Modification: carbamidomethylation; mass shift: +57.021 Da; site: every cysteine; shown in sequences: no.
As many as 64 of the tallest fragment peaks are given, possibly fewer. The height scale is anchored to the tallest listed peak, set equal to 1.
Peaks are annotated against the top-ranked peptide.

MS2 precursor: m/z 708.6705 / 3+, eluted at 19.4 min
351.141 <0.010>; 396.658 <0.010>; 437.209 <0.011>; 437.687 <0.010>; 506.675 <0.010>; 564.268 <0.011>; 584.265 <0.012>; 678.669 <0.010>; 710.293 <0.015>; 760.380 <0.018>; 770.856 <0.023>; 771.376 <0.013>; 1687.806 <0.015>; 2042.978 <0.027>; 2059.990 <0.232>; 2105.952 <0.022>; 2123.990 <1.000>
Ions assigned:
y4	564.268
y13	1687.806
b4	437.209
b5 +F	584.265
y6-CH4SO	760.380
p	2123.990
Suggested sequence: [Gln->pyro-Glu]-QPDLFKDIVNM[Oxidation]LM[Oxidation]HHDR
Match confidence: tentative, 60%

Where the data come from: This sample is of Homo sapiens origin. Protease for the digest: trypsin. Instrument used: timsTOF Pro. Fragmentation used: CID.